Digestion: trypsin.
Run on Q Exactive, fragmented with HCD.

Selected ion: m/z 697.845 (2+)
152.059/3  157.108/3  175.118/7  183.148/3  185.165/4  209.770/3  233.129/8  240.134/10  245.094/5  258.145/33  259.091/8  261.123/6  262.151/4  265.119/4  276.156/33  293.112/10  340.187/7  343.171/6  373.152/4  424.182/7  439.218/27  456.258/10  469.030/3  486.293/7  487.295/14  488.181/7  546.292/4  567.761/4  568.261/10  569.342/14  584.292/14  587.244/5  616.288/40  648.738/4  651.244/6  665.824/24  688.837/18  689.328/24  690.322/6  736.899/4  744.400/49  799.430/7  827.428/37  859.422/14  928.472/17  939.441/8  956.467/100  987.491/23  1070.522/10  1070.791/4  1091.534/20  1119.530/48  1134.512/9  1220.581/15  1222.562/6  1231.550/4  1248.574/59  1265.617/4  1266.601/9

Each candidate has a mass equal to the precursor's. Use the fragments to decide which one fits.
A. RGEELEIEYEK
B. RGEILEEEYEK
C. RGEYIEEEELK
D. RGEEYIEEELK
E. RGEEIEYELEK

Answer: B

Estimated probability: 99%
Matched peaks: 258.15 y_2-H2O+, 259.09 int EE, 265.12 int EY-CO, 276.16 y_2+, 293.11 int EY, 343.17 b_3+, 439.22 y_3+, 456.26 b_4+, 568.26 y_4+, 569.34 b_5+, 688.84 precursor-H2O++, 689.33 precursor-NH3++, 799.43 a_7+, 827.43 b_7+, 928.47 a_8+, 939.44 y_7+, 956.47 b_8+, 1091.53 a_9+, 1119.53 b_9+, 1220.58 y_10-H2O+, 1231.55 b_10-NH3+, 1248.57 b_10+
Likely also present: YPM[+15.9949]GADPTGQVSR (2+), giving 175.12 y_1+, 261.12 b_2+, 262.15 y_2+, 651.24 b_6+, 744.40 y_7+, 859.42 y_8+, 987.49 y_10+